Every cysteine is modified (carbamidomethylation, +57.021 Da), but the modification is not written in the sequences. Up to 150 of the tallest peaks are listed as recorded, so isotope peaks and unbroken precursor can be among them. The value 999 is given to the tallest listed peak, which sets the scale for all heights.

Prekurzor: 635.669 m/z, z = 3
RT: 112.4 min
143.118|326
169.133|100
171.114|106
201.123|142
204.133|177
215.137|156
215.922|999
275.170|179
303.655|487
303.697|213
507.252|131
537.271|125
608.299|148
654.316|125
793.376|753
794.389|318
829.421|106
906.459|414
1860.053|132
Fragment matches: 143.118 (a2), 171.114 (b2), 201.123 (int. LS), 204.133 (y2), 275.170 (y3), 537.271 (y5), 608.299 (y6), 793.376 (y8), 829.421 (b8), 906.459 (y9)
Candidate sequences:
  GIIELSTDAVIGQAFDAGK	90%
Mods: none; Elemental formula: C84H137N21O29; Monoisotopic mass: 1903.9891 Da; Intensity explained: 48%; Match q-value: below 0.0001; Source protein: DUF4479 and tRNA-binding domain-containing protein (IGS65_008790, A0AAX1K243); Protein positions: 186-204; Precursor neutral mass: 1903.985 Da; Order taken from the database: G1-I2, I3-D8, A9-V10, G12-Q13, F15-D16, G18-K19

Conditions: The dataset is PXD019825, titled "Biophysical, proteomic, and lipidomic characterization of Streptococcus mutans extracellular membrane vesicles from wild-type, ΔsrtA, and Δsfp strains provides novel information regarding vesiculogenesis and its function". Sample from Streptococcus mutans serotype C. Digestion: trypsin. The instrument in this experiment was Q Exactive HF.